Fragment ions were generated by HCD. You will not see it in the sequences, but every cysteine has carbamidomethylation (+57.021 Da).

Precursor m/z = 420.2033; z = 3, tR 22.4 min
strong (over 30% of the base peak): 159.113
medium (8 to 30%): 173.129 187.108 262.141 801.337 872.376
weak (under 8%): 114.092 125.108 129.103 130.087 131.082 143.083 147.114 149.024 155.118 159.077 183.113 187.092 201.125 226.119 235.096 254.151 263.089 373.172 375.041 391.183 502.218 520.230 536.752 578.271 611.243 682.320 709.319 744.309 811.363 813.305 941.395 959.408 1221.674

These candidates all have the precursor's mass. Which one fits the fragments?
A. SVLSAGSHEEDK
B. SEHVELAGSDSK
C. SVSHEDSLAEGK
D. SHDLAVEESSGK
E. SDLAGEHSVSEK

A, sequence SVLSAGSHEEDK. Compare the matched b and y ions: 10 for A, 1 for B, 3 for C, 1 for D and 1 for E.

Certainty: 99%
Assigned peaks: 129.103 -> y(1)-H2O, 130.087 -> y(1)-NH3, 131.082 -> int. SA-CO, 147.114 -> y(1), 159.077 -> int. SA, 159.113 -> a(2), 173.129 -> int. LS-CO, 183.113 -> int. LS-H2O, 187.092 -> y(3)-H2O++, 187.108 -> b(2), 201.125 -> int. LS, 262.141 -> y(2), 373.172 -> y(3)-H2O, 391.183 -> y(3), 502.218 -> y(4)-H2O, 520.230 -> y(4), 536.752 -> y(10)++, 744.309 -> y(6), 801.337 -> y(7), 872.376 -> y(8), 941.395 -> y(9)-H2O, 959.408 -> y(9)